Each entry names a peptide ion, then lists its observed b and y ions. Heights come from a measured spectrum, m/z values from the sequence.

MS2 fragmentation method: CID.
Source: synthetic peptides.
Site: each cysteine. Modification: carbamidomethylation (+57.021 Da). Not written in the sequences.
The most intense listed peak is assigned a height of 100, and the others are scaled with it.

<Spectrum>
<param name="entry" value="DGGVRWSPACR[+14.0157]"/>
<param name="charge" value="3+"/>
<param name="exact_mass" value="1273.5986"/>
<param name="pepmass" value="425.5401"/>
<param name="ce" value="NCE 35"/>
<mz>173.056 189.135 230.077 243.127 259.131 302.647 329.146 336.167 349.165 379.683 395.687 420.202 463.728 473.737 485.247 517.255 523.272 543.743 551.782 580.293 604.287 671.326 758.358</mz>
<height>7.00 2.00 6.00 3.00 83.01 9.00 9.00 3.00 11.00 73.00 5.00 16.00 5.00 41.99 3.00 100.00 23.00 1.00 52.00 4.00 3.00 3.00 17.00</height>
<label>"b2" "y1" "b3" "b5 2+" "y4 2+" "y5 2+" "b4" "b6 2+" "y2" "b7 2+" "y6 2+" "y3" "b9 2+" "y7 2+" "b5" "y4" "y8 2+" "b10 2+" "y9 2+" "y10 2+" "y5" "b6" "b7"</label>
</Spectrum>

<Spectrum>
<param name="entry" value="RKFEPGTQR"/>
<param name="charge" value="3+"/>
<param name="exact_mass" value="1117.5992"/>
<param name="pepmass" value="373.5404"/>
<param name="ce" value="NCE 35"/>
<mz>175.119 202.616 216.640 279.653 281.161 285.203 303.178 329.687 344.175 358.198 404.225 408.722 432.272 461.247 472.751 481.756 558.299 561.314</mz>
<height>3.00 3.00 2.00 100.00 17.00 3.00 7.00 20.00 1.00 10.00 12.00 3.00 3.00 24.00 3.00 2.00 58.01 42.99</height>
<label>"y1" "y3 2+" "b3 2+" "y5 2+" "b4 2+" "b2" "y2" "b5 2+" "y6 2+" "b6 2+" "y3" "b7 2+" "b3" "y4" "b8 2+" "y8 2+" "y5" "b4"</label>
</Spectrum>

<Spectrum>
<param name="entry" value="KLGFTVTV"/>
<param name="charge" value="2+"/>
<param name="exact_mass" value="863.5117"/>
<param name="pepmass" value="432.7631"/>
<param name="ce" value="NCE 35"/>
<mz>219.134 242.186 299.208 318.202 374.224 419.250 446.276 547.324 566.318 623.340 646.392 747.440</mz>
<height>64.99 5.00 2.00 5.00 26.00 22.00 37.99 9.00 2.00 8.00 100.00 91.02</height>
<label>"y2" "b2" "b3" "y3" "b7 2+" "y4" "b4" "b5" "y5" "y6" "b6" "b7"</label>
</Spectrum>

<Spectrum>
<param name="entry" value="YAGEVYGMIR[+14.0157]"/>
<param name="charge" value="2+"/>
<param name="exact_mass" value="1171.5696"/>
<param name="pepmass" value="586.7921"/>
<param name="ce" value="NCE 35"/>
<mz>189.135 235.108 292.129 302.219 327.176 376.710 421.172 433.259 469.742 490.281 505.260 520.240 653.344 683.304 740.325 752.412 871.365 881.455 938.476 984.450 1009.514</mz>
<height>13.00 18.01 4.00 12.00 1.00 3.00 24.00 4.00 3.00 41.99 3.00 41.99 100.00 22.00 4.00 60.01 5.00 8.00 64.01 7.00 3.00</height>
<label>"y1" "b2" "b3" "y2" "y5 2+" "y6 2+" "b4" "y3" "y8 2+" "y4" "y9 2+" "b5" "y5" "b6" "b7" "y6" "b8" "y7" "y8" "b9" "y9"</label>
</Spectrum>